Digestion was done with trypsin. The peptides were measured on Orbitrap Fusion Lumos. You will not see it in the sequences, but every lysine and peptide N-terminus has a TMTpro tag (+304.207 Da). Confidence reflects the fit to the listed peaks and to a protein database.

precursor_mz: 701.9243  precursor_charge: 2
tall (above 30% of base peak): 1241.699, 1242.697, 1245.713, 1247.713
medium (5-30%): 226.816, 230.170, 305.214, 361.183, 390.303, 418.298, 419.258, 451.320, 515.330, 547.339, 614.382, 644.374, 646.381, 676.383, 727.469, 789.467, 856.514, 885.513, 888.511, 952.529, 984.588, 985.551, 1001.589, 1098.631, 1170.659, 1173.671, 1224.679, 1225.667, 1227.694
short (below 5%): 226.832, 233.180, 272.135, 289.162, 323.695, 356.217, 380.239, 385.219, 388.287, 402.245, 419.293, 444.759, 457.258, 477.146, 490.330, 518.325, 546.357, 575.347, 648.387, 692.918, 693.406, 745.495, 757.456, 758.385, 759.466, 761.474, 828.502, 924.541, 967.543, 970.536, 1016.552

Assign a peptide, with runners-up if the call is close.
NVGAIEIIGGR
Assignment confidence: fairly confident
Lower-ranked matches: none

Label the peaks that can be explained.
b6: 888.511
y9: 885.513
b4: 646.381
y5: 515.330
b1: 419.258
intact tag: 305.214
y10: 984.588
y6: 644.374
b7: 1001.589
b2: 518.325
b5: 759.466
p-H2O^2: 692.918
p-NH3^2: 693.406
y4-NH3: 385.219
y4: 402.245
a2: 490.330
y3: 289.162
b3: 575.347
y3-NH3: 272.135
y7: 757.456

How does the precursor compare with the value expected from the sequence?
We calculate m/z 701.9205, so the error is +5.4 ppm.

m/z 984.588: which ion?
m/z 984.588 = y10; the last 10 residues (VGAIEIIGGR), charge 1+.

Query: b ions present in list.
b1, b2, b3, b4, b5, b6 and b7.